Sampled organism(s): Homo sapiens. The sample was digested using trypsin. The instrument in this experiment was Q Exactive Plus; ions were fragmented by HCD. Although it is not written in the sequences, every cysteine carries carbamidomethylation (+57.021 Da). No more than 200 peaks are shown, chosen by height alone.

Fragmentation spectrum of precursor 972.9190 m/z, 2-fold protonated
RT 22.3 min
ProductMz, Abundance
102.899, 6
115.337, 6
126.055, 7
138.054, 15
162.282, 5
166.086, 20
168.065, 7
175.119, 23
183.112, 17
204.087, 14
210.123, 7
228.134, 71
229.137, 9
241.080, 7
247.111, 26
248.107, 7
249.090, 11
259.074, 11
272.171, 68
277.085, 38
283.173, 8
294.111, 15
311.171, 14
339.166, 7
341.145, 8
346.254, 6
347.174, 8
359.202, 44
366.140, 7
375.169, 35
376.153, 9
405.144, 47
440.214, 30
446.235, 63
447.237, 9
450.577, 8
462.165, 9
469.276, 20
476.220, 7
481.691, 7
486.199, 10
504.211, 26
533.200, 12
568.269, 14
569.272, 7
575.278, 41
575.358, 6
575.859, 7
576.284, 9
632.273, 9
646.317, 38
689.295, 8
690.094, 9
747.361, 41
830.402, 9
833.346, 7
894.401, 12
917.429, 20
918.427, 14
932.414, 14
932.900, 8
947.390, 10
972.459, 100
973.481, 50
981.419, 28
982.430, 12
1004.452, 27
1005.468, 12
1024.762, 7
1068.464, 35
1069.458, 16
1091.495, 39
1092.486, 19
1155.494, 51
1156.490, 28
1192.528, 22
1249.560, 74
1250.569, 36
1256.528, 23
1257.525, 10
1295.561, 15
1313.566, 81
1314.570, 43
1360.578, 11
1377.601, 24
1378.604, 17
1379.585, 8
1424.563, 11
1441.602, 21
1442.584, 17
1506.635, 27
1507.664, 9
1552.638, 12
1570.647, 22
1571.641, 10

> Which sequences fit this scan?
GAVM[+15.9949]EQGTSSSM[+15.9949]TAESSPR
Conf.: 99%
Not ruled out: none found

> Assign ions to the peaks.
175.12 -> y1, 210.12 -> b3-H2O, 228.13 -> b3, 229.14 -> b3 iso1, 247.11 -> int. VM[+15.9949], 249.09 -> int. M[+15.9949]T, 259.07 -> int. M[+15.9949]E-H2O, 272.17 -> y2, 277.09 -> int. M[+15.9949]E, 311.17 -> b4-CH4SO, 347.17 -> a4, 359.20 -> y3, 375.17 -> b4, 376.15 -> int. VM[+15.9949]E, 405.14 -> int. M[+15.9949]EQ, 440.21 -> b5-CH4SO, 446.24 -> y4, 447.24 -> y4 iso1, 462.17 -> int. M[+15.9949]EQG, 476.22 -> a5, 486.20 -> b5-H2O, 504.21 -> b5, 568.27 -> b6-CH4SO, 569.27 -> b6-CH4SO iso1, 575.28 -> y5, 576.28 -> y5 iso1, 632.27 -> b6, 646.32 -> y6, 689.30 -> b7, 747.36 -> y7, 830.40 -> y8-CH4SO, 894.40 -> y8, 917.43 -> y9-CH4SO, 918.43 -> y9-CH4SO iso1, 947.39 -> b10-NH3, 981.42 -> y9, 982.43 -> y9 iso1, 1068.46 -> y10, 1069.46 -> y10 iso1, 1091.50 -> y11-CH4SO, 1155.49 -> y11, 1156.49 -> y11 iso1, 1249.56 -> y13-CH4SO, 1250.57 -> y13-CH4SO iso1, 1256.53 -> y12, 1257.53 -> y12 iso1, 1295.56 -> y13-H2O, 1313.57 -> y13, 1314.57 -> y13 iso1, 1441.60 -> y14, 1552.64 -> y15-H2O, 1570.65 -> y15, 1571.64 -> y15 iso1

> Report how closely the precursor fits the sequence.
Computed m/z 972.9173, giving +1.7 ppm error.

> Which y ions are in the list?
y1, y2, y3, y4, y5, y6, y7, y8, y9, y10, y11, y12, y13, y14 and y15.

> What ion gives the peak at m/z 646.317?
m/z 646.317 represents y6, namely the last 6 residues (AESSPR), charge 1+.

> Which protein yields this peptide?
Serine/threonine-protein kinase WNK2 (WNK2, Q9Y3S1), residues 1670 to 1688.